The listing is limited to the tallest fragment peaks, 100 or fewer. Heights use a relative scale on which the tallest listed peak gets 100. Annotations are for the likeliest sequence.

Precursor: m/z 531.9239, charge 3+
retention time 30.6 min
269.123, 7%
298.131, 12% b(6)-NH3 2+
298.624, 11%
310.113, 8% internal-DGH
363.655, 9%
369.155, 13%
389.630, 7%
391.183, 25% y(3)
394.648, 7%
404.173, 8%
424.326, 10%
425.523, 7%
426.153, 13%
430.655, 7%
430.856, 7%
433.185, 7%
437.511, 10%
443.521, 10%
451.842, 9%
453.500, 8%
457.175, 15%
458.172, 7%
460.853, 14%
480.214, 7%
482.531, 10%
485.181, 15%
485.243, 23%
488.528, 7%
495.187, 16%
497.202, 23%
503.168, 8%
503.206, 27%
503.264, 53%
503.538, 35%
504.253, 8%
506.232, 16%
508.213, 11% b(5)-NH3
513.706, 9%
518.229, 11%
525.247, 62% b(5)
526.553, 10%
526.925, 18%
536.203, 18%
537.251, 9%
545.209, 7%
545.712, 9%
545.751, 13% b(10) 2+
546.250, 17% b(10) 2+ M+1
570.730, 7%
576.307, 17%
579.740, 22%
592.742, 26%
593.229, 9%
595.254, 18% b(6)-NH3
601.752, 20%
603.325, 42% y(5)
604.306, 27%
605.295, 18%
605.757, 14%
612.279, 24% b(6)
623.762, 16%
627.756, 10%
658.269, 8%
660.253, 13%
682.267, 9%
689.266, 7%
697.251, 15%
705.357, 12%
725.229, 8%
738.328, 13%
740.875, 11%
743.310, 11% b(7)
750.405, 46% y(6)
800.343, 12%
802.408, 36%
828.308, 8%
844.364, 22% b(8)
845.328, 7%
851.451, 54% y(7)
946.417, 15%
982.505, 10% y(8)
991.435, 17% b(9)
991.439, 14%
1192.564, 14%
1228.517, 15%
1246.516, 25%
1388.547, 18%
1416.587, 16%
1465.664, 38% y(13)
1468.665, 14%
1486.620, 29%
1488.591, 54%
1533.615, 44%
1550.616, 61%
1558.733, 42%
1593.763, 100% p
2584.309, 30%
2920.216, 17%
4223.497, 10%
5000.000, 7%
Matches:
1) KSDGHSMTFVLDEK 99%
Calculated mass: 1592.7505 Da
Explained intensity: 29%
Backbone bonds with an ion: 8 of 13
Neutral mass: 1592.750 Da
Order not fixed by the main ion series: S2-H5, D12-K14

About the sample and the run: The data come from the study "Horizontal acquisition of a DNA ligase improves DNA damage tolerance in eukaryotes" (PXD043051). The analysed material came from Adineta vaga. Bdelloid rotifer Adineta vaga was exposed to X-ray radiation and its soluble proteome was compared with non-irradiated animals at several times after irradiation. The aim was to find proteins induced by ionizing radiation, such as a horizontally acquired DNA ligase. The protein sample was treated with trypsin for digestion. MS used: timsTOF Pro.